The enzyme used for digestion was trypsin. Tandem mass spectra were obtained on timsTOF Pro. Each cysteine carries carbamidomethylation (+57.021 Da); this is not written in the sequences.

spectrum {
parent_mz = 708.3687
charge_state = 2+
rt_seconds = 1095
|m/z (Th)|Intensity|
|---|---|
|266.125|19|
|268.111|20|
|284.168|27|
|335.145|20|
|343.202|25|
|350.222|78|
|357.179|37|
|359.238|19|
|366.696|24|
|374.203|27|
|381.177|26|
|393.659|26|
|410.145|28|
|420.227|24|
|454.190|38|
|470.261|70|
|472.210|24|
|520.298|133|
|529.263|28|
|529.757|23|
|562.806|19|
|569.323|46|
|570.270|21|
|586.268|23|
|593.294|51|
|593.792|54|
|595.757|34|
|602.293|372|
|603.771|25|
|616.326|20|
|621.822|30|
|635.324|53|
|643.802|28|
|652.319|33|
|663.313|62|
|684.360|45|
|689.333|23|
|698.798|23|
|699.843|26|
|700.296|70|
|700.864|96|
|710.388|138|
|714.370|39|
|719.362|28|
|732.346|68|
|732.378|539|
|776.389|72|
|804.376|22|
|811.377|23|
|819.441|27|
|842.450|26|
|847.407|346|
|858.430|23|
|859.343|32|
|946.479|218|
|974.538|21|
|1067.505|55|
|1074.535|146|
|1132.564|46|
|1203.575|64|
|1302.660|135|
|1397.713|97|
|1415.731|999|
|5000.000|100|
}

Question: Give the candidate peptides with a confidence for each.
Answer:
  LVEQVDPDHVHK | 99%

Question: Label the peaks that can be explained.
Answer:
1415.73: parent
732.38: y6
602.29: y10++
847.41: y7
946.48: y8
1074.54: y9
1302.66: y11
520.30: y4
470.26: b4
1203.58: y10
593.79: y10-H2O++ isotope
635.32: y5
593.29: y10-H2O++
569.32: b5
1132.56: b10
684.36: b6
714.37: y6-H2O
357.18: int. VEQ
529.26: y9-NH3++
284.17: y2
699.84: parent-NH3++
366.70: y6++

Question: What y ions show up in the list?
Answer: y2, y4, y5, y6, y7, y8, y9, y10 and y11.

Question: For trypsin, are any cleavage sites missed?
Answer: None present.